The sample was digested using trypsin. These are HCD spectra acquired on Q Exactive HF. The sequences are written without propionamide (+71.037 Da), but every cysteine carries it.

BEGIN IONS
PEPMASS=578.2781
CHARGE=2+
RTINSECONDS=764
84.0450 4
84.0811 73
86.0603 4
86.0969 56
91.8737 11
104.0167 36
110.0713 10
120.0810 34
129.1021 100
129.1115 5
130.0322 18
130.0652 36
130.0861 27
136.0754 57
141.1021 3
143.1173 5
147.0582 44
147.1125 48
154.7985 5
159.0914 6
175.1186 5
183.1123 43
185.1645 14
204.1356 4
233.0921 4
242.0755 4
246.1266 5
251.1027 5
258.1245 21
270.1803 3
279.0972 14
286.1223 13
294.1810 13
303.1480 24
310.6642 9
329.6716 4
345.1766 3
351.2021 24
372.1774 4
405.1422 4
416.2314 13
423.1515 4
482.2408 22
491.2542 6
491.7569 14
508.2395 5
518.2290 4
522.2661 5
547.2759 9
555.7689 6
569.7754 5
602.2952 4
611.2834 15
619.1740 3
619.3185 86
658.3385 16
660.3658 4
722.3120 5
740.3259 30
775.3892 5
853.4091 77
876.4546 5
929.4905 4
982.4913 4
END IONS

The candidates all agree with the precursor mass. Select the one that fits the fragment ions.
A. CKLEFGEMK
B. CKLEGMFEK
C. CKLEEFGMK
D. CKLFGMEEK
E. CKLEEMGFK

E fits best.

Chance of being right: 0.99
Fragment assignments:
  129.1021 y1-H2O
  853.4091 y7
  84.0811 imm. K-NH3
  86.0969 imm. L/I
  147.1125 y1
  147.0582 a1
  120.0810 imm. F
  740.3259 y6
  130.0861 y1-NH3
  303.1480 b2
  351.2021 y3
  482.2408 y4
  611.2834 y5
  294.1810 y2
  416.2314 b3
  286.1223 b2-NH3
  491.2542 y8 2+
  722.3120 y6-H2O
  372.1774 LEE internal
  84.0450 imm. E-H2O
Likely co-fragmented peptide: YDSGIPPYSR [z=2] - y1 175.1186, b2 279.0972, b4 423.1515, y4 522.2661, y5 619.3185, y8 876.4546